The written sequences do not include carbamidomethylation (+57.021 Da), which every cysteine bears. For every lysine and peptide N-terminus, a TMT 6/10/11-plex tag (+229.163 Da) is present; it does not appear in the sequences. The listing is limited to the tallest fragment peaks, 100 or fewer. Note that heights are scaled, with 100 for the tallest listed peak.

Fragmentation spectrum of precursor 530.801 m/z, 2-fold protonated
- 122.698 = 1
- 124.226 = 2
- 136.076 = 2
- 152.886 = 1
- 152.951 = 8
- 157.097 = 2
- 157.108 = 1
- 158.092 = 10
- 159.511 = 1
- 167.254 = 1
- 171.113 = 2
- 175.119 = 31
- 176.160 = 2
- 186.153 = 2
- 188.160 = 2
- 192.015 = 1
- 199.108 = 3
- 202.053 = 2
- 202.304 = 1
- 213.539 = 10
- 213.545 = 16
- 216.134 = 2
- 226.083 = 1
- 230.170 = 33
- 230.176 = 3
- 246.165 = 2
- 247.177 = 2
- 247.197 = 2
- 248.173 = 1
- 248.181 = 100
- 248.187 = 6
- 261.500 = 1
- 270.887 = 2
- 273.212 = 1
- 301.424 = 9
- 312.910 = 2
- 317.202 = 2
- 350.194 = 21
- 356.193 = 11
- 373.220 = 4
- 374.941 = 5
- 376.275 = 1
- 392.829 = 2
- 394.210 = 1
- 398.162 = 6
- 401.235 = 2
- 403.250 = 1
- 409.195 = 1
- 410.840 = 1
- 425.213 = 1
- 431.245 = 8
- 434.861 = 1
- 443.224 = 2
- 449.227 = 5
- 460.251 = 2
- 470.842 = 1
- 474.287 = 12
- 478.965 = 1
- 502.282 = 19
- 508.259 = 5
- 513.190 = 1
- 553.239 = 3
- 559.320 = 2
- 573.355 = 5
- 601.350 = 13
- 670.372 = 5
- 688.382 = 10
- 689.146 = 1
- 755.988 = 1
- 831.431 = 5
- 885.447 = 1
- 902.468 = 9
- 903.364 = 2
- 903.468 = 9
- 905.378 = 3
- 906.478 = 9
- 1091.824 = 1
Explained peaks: 175.12 is y1, 373.22 is y3, 460.25 is y4, 559.32 is y5, 317.20 is b1, 431.25 is b2, 502.28 is b3, 601.35 is b4, 688.38 is b5, 157.11 is y1-18, 158.09 is y1-17, 356.19 is y3-17, 443.22 is y4-17, 670.37 is b5-18, 403.25 is a2, 474.29 is a3, 573.36 is a4, 230.17 is intact tag
Ranked matches:
1. SNAVSPTR: 99%
PTMs: only the fixed ones
Calculated mass: 1059.5876 Da
Matched intensity: 37%
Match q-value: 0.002
From protein: La-related protein 4 (Larp4, Q8BWW4)
Location: 638-645
Protein's organism: Mus musculus
Residues the ladder does not order: P6-T7

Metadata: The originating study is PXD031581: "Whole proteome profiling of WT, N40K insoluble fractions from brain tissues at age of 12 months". The sample was obtained from Mus musculus. Conditions of this sample: run type: fraction series; material: hippocampus; time: 12 months of age; extract: RIPA-insoluble fraction (8 M urea, 2% SDS); tmt mix: wild type and N40K transgenic; fraction: 29. Proteolysis was carried out with trypsin. The spectra come from Q Exactive HF, and fragmentation was by HCD.